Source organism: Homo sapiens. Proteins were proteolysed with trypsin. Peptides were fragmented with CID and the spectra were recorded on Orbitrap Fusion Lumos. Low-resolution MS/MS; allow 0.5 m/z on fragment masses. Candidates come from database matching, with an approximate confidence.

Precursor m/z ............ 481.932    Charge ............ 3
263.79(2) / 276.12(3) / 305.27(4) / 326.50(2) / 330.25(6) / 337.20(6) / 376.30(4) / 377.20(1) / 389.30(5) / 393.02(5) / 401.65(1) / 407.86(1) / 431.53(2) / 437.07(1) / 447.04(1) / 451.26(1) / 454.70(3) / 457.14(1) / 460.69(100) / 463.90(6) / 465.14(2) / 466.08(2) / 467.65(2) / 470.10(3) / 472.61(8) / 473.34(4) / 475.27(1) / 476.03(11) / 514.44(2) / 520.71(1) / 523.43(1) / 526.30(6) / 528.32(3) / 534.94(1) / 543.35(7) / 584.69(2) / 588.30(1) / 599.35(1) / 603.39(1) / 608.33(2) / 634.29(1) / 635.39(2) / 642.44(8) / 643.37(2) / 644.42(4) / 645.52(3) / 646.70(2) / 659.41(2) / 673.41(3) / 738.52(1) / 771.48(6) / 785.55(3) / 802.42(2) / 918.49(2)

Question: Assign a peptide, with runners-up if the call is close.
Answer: (+229.16)-IEAVEM(+15.99)HLTR
Probability correct: 99%

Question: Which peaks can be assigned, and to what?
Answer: 276.12 = y2 | 389.30 = y3 | 526.30 = y4 | 673.41 = y5 | 337.20 = y5(2+) | 802.42 = y6 | 543.35 = b3 | 642.44 = b4 | 771.48 = b5 | 528.32 = b7(2+) | 476.03 = precursor-H2O(3+) | 643.37 = b4 M+1

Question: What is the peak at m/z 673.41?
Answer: What appears at m/z 673.41 is y5, namely the last 5 residues (MHLTR), charge 1+.

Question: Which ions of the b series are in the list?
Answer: b3, b4, b5 and b7.

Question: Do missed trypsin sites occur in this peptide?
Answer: No site was missed.